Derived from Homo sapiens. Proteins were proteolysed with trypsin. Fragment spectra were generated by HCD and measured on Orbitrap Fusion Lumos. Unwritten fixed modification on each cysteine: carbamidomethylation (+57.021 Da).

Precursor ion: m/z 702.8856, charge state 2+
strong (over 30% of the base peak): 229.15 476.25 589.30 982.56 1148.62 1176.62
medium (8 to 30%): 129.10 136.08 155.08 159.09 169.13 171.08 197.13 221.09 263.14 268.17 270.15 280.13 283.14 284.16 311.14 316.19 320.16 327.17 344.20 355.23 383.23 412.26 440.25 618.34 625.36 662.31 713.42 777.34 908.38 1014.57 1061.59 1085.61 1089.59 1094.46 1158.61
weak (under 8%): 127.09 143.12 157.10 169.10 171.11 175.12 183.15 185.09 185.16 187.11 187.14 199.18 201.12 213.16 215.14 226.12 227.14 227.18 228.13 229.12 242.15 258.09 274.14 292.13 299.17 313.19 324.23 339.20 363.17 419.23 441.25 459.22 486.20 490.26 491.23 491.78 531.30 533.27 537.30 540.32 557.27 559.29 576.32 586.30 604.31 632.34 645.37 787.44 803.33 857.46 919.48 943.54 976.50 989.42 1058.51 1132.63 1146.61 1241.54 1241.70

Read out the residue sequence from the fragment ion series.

The neutral mass calculated from the precursor m/z 702.8856 and charge 2+ is 1403.757 Da.

y ladder (C-terminus first), start = water + proton (19.018):
y2 229.15: +210.13 = a gap that could be L/I + P
y3 316.19: +87.04 = S
y(n) 787.44: +471.25 = a gap (residues unknown)
y(n) 943.54: +156.10 = R
y(n) 1014.57: +71.03 = A
y(n) 1085.61: +71.04 = A
y(n) 1241.70: +156.09 = a gap that could be R, or G + V
From the final y ion to the full peptide (MH+): 163.06 = Y

b ions: N-terminus first, starting mass one proton (1.007):
b2 221.09: +220.08 = a gap that could be G + Y
b3 320.16: +99.07 = V
b(n) 618.34: +298.18 = a gap (residues unknown)
b(n) 919.48: +301.14 = a gap (residues unknown)
b(n) 976.50: +57.02 = G
b(n) 1089.59: +113.09 = L/I
b(n) 1176.62: +87.03 = S
Mass difference, last b ion to MH+ minus H2O: 210.13 = a gap that could be L/I + P

Given the precursor mass, the b ion at 221.09 and the y ion at 1241.70 break bonds that are 57.02 apart: G

Partial sequence: YGVAAR{301.14}GLS{210.13}. Mass does not tell L from I, so L stands for either.

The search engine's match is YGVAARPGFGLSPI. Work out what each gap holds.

301.14 Da is PGF, whose residues add up to 301.143.
210.13 Da is PI, whose residues add up to 210.137.
Calculated mass 1403.756 Da; observed 1403.757 Da.

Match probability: 99%
Assignments: 136.08 is Y immonium; 221.09 is b2; 228.13 is int. GVA; 229.15 is y2; 242.15 is int. VAA; 299.17 is int. GVAA; 316.19 is y3; 320.16 is b3; 559.29 is int. PGFGLS; 618.34 is b6; 787.44 is y8; 919.48 is b9; 943.54 is y9; 976.50 is b10; 1014.57 is y10; 1061.59 is a11; 1085.61 is y11; 1089.59 is b11; 1148.62 is a12; 1158.61 is b12-H2O; 1176.62 is b12; 1241.70 is y13